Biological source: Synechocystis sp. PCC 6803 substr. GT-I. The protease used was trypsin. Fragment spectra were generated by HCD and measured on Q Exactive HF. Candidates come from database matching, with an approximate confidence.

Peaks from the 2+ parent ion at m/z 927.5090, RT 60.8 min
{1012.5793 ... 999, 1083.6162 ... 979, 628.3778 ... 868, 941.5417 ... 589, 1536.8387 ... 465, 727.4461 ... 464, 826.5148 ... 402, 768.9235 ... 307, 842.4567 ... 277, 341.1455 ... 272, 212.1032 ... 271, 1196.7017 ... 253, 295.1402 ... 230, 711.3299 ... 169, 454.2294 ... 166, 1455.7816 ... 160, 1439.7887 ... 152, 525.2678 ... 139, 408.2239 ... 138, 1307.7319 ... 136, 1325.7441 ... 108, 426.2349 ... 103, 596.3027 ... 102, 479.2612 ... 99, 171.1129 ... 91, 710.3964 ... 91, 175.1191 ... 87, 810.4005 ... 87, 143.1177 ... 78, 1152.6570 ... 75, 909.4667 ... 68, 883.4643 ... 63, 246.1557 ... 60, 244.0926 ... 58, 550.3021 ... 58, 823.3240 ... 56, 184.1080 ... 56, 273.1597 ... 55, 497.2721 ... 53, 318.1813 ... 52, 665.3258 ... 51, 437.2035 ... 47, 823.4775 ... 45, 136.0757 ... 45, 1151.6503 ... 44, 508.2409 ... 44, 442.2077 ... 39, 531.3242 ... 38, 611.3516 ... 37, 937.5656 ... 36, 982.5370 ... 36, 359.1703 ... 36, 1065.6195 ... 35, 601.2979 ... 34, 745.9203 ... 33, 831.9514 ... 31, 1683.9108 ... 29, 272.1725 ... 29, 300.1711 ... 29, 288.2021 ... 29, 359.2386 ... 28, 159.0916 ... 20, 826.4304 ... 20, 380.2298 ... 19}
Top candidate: GIFPNT(fo)LAADVVPATIAR (prob. 90%)
Chemical formula: C84H136N22O25
Calculated mass: 1853.0047 Da
Precursor mass error: -0.7 ppm
Cleavages seen: 15 of 17
Protein match: Orange carotenoid-binding protein (slr1963, P74102)
Taxon: Synechocystis sp.
Neutral mass: 1853.003 Da
Residues whose order the peaks leave open: G1-I2, A14-T15
Labelled peaks:
{1012.5793 ... 999 = y10, 1083.6162 ... 979 = y11, 628.3778 ... 868 = y6, 941.5417 ... 589 = y9, 1536.8387 ... 465 = y15, 727.4461 ... 464 = y7, 826.5148 ... 402 = y8, 768.9235 ... 307 = y15++, 842.4567 ... 277 = ?, 341.1455 ... 272 = int(PNT(fo)), 212.1032 ... 271 = int(PN), 1196.7017 ... 253 = y12, 295.1402 ... 230 = ?, 711.3299 ... 169 = ?, 454.2294 ... 166 = int(PNT(fo)L), 1455.7816 ... 160 = ?, 1439.7887 ... 152 = y14, 525.2678 ... 139 = int(PNT(fo)LA), 408.2239 ... 138 = ?, 1307.7319 ... 136 = y13-H2O, 1325.7441 ... 108 = y13, 426.2349 ... 103 = ?, 596.3027 ... 102 = int(PNT(fo)LAA), 479.2612 ... 99 = ?, 171.1129 ... 91 = b2, 710.3964 ... 91 = ?, 175.1191 ... 87 = y1, 810.4005 ... 87 = ?, 143.1177 ... 78 = a2, 1152.6570 ... 75 = ?, 909.4667 ... 68 = ?, 883.4643 ... 63 = ?, 246.1557 ... 60 = y2, 244.0926 ... 58 = int(NT(fo)), 550.3021 ... 58 = ?, 823.3240 ... 56 = ?, 184.1080 ... 56 = int(PN-CO), 273.1597 ... 55 = ?, 497.2721 ... 53 = ?, 318.1813 ... 52 = b3, 665.3258 ... 51 = ?, 437.2035 ... 47 = ?, 823.4775 ... 45 = ?, 136.0757 ... 45 = ?, 1151.6503 ... 44 = ?, 508.2409 ... 44 = ?, 442.2077 ... 39 = ?, 531.3242 ... 38 = y5, 611.3516 ... 37 = y6-NH3, 937.5656 ... 36 = ?, 982.5370 ... 36 = ?, 359.1703 ... 36 = int(FPN), 1065.6195 ... 35 = ?, 601.2979 ... 34 = ?, 745.9203 ... 33 = ?, 831.9514 ... 31 = ?, 1683.9108 ... 29 = y16, 272.1725 ... 29 = ?, 300.1711 ... 29 = b3-H2O, 288.2021 ... 29 = ?, 359.2386 ... 28 = y3, 159.0916 ... 20 = ?, 826.4304 ... 20 = ?, 380.2298 ... 19 = ?}